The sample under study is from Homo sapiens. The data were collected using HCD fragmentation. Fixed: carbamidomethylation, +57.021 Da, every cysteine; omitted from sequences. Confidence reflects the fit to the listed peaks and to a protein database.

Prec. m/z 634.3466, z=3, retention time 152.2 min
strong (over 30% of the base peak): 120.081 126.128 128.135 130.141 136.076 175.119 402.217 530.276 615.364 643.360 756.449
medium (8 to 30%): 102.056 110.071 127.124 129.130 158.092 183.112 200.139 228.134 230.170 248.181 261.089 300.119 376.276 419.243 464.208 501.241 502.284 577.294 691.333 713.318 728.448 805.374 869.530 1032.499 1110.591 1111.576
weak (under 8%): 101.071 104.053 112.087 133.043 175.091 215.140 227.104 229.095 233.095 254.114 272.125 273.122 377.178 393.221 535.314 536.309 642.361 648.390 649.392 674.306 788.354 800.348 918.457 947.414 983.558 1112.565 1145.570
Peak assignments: {"101.071": "immonium Q", "112.087": "immonium R-NH3", "158.092": "y1-NH3", "175.119": "y1", "273.122": "y2-NH3", "377.178": "y3", "464.208": "y4", "577.294": "y5", "674.306": "y6-NH3", "691.333": "y6", "788.354": "y7-NH3", "805.374": "y7", "918.457": "y8", "983.558": "b9", "1032.499": "y9", "1145.570": "y10"}
Plausible peptides:
  TKGDQLILNLNNISSDR - good
Chemical formula: C79H137N25O29
Monoisotopic mass: 1900.0014 Da
Precursor error: +8.7 ppm
Share of listed intensity explained: 17%
Bonds covered: 9 of 16
Species: Homo sapiens
Observed mass: 1900.018 Da
Residues whose order the peaks leave open: T1-I7, S15-D16